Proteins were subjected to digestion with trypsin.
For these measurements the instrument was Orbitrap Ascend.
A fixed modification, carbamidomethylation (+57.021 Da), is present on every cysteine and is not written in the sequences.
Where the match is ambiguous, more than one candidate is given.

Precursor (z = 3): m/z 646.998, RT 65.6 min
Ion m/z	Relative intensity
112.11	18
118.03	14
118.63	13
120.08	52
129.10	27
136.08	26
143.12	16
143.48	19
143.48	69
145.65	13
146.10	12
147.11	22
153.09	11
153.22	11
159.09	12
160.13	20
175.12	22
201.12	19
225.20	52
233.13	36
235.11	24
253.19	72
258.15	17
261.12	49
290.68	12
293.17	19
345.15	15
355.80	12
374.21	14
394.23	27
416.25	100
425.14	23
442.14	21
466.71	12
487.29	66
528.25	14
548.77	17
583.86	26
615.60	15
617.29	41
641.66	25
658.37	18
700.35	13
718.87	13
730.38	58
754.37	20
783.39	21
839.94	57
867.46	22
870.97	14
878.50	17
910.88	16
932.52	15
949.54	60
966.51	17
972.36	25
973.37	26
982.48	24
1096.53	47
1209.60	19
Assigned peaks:
- 147.11: y1 +K
- 754.37: y6
- 867.46: y7 +L
- 982.48: y8 +D
- 1096.53: y9 +N
- 548.77: y9 2+
- 718.87: y12 2+ +NIL
- 783.39: y13 2+ +E
- 839.94: y14 2+ +I
- 261.12: b2 +[Delta:H(2)C(2)]-YA
- 374.21: b3 +I
- 617.29: b5 +EN
- 730.38: b6 +I
- 129.10: y1-H2O
- 233.13: a2
- 136.08: immonium Y
Best candidate: [Delta:H(2)C(2)]-YAIENILNDLYNSDKK
How sure: strong
Monoisotopic mass: 1937.9735 Da | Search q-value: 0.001 | Neutral mass: 1937.972 Da